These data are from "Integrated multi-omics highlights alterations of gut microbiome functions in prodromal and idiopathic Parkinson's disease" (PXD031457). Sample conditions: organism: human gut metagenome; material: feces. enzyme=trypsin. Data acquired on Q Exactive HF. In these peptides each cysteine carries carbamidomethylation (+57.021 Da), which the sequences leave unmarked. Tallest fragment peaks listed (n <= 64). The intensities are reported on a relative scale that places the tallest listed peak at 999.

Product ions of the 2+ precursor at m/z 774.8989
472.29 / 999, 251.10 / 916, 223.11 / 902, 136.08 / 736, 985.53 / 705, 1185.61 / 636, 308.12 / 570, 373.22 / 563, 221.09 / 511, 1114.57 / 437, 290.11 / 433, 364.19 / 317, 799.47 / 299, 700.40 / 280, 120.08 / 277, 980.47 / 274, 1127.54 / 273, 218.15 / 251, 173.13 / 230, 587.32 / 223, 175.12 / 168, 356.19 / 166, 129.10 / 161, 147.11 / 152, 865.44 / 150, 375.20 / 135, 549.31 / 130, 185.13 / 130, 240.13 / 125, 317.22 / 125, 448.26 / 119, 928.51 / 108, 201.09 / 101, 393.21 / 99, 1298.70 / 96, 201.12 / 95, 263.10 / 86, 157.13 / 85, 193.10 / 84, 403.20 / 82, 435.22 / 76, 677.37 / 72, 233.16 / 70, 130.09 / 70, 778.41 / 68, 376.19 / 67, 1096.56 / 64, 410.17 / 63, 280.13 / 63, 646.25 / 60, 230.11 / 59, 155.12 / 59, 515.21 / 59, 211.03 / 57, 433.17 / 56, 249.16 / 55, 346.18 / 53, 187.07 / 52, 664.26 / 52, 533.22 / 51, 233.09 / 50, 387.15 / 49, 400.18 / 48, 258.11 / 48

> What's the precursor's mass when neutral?
Take the m/z, subtract 1.00728, multiply what remains by 2, and you get 1547.783 Da.

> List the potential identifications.
SYIAEGEVLDVPTR [confident, 99%]

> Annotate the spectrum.
136.08 → immonium Y
157.13 → int IA-CO
175.12 → y1
185.13 → int IA
187.07 → int EG
201.09 → int AE
223.11 → a2
233.09 → b2-H2O
251.10 → b2
258.11 → int AEG
346.18 → b3-H2O
356.19 → y3-NH3
364.19 → b3
373.22 → y3
387.15 → int AEGE
435.22 → b4
472.29 → y4
587.32 → y5
700.40 → y6
799.47 → y7
928.51 → y8
985.53 → y9
1096.56 → y10-H2O
1114.57 → y10
1185.61 → y11
1298.70 → y12

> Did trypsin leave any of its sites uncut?
None present.

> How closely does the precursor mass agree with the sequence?
Computed m/z 774.8988, giving +0.1 ppm error.